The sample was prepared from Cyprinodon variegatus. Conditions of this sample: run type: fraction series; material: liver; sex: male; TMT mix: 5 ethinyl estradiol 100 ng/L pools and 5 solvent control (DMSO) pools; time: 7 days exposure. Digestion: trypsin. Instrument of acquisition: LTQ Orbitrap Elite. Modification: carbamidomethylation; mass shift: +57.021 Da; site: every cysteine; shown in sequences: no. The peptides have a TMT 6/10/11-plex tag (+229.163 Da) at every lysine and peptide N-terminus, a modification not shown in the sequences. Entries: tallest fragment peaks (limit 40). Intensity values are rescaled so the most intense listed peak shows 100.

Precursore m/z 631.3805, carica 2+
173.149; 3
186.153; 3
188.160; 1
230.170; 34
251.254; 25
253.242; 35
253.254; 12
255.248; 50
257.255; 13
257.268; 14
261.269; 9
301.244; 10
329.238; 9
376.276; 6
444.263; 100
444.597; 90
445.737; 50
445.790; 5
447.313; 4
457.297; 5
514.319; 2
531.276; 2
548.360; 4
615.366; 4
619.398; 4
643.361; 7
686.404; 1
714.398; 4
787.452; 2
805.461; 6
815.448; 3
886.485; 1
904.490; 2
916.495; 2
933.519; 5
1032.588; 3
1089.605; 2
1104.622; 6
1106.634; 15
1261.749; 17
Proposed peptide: VQGEATAK (90%)
Modifications: only the fixed ones
Mass error: +1.7 ppm
Bonds covered: 7 of 7
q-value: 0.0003
Order taken from the database: none
Peak identities:
230.170  tag ion
301.244  a1
329.238  b1
376.276  y1
447.313  y2
457.297  b2
514.319  b3
548.360  y3
615.366  a4
619.398  y4
643.361  b4
686.404  a5
714.398  b5
787.452  y6-H2O
805.461  y6
815.448  b6
886.485  b7
916.495  y7-NH3
933.519  y7
1261.749  precursor